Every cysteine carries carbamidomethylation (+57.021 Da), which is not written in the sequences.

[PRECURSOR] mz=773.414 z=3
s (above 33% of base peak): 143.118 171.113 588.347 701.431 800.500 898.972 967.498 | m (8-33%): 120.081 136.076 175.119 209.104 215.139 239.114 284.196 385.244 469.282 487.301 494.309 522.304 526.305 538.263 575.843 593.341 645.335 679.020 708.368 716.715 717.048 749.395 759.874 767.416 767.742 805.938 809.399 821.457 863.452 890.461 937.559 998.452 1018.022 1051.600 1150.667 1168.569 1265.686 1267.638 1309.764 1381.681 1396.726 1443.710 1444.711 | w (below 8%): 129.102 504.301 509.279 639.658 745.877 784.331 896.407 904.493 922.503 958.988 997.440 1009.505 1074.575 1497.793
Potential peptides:
  AVLTHADLTMDVNHVITQALR (prob. 0.99)
Formula: C100H168N30O31S
Calculated mass: 2317.2212 Da
Matched intensity: 85%
Cleavages seen: 17 of 20
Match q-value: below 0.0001
Residues whose order the peaks leave open: A1-V2, Q18-L20
Marked peaks: 143.118: a2; 171.113: b2; 175.119: y1; 209.104: int(HA); 215.139: int(LT); 239.114: int(TH); 284.196: b3; 385.244: b4; 469.282: y8^2+; 487.301: y4; 494.309: a5; 522.304: b5; 526.305: y9^2+; 575.843: y10^2+; 588.347: y5; 593.341: b6; 679.020: y18^3+; 701.431: y6; 708.368: b7; 716.715: y19^3+; 717.048: y19^3+ isotope; 749.395: y13^2+; 759.874: b14^2+; 767.416: p-18^3+; 767.742: p-17^3+; 800.500: y7; 805.938: y14^2+; 809.399: b15^2+; 821.457: b8; 863.452: y15^2+; 890.461: y16-17^2+; 898.972: y16^2+; 904.493: b9-18; 922.503: b9; 937.559: y8; 958.988: y17-17^2+; 967.498: y17^2+; 1009.505: y18-17^2+; 1018.022: y18^2+; 1051.600: y9; 1074.575: y19^2+; 1150.667: y10; 1168.569: b11; 1265.686: y11; 1267.638: b12; 1381.681: b13; 1396.726: y12; 1497.793: y13

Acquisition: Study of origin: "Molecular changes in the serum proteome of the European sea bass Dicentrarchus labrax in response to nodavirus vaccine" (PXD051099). Source organism: Dicentrarchus labrax. Conditions of this sample: material: blood serum. Enzyme: trypsin. The instrument in this experiment was Orbitrap Exploris 480.